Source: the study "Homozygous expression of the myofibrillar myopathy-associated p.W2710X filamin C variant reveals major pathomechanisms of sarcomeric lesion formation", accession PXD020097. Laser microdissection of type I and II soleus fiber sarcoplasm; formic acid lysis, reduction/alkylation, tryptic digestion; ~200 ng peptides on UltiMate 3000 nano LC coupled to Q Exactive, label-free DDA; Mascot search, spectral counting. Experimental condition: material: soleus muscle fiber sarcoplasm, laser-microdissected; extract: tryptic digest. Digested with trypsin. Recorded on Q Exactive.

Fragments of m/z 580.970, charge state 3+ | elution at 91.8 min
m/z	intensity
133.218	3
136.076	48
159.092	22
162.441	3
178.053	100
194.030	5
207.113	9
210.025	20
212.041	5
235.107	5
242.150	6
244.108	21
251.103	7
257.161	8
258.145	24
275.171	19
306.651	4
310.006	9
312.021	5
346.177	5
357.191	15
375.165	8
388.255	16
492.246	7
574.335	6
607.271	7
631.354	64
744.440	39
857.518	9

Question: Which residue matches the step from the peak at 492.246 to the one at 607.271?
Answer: Taking the difference yields 115.025, in agreement with aspartate (D), residue mass 115.027.

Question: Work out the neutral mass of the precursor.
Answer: 1739.888 Da, found by subtracting 1.00728 from the m/z and multiplying the difference by 3.

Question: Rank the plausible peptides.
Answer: YAGTVDYNILGWLQK
Probability: 0.99
Other candidates: none

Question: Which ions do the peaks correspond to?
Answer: 136.076 = imm. Y; 159.092 = imm. W; 207.113 = a2+; 235.107 = b2+; 242.150 = internal-LQ; 244.108 = internal-GW; 257.161 = y2-H2O+; 258.145 = y2-NH3+; 275.171 = y2+; 357.191 = internal-LGW; 375.165 = b4-H2O+; 388.255 = y3+; 492.246 = b5+; 574.335 = y4+; 607.271 = b6+; 631.354 = y5+; 744.440 = y6+; 857.518 = y7+

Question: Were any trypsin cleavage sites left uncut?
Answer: It has none.

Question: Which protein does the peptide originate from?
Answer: Myosin-7 (Myh7, Q91Z83), residues 582 to 596.

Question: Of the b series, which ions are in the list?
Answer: b2, b5 and b6.

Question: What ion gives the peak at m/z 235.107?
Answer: m/z 235.107 represents b2+, namely the first 2 residues (YA), charge 1+.